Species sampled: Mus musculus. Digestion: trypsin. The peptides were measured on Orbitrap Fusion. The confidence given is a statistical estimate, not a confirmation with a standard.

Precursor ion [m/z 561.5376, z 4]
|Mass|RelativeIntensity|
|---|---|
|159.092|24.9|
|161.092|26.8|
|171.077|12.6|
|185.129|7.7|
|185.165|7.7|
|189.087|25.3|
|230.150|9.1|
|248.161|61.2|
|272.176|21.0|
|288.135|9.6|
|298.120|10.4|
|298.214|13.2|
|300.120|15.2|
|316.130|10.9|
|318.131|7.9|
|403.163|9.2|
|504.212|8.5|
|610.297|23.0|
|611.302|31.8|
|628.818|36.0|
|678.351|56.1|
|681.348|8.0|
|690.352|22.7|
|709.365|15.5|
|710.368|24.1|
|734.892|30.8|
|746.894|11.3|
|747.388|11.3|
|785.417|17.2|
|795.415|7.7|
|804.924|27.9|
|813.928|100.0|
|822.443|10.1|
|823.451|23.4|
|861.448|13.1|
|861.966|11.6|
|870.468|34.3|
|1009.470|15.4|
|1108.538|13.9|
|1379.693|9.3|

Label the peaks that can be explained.
y2+ at 248.161, y10++ at 628.818, y11++ at 678.351, y12++ at 734.892, y13++ at 785.417, y14++ at 813.928, y15++ at 870.468, b2+ at 189.087, b3+ at 318.131, b4+ at 504.212, y2-H2O+ at 230.150, y14-H2O++ at 804.924, b2-H2O+ at 171.077, b3-H2O+ at 300.120, a2+ at 161.092, int. EW-CO at 288.135, int. EW-H2O at 298.120, int. EW at 316.130, int. SEW at 403.163, imm(W) at 159.092

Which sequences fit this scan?
TSEWIGTLVEQHRETLDTK - 99%

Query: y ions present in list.
y2, y10, y11, y12, y13, y14 and y15.

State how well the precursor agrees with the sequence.
From the calculated m/z, 561.5380, an error of -0.7 ppm follows.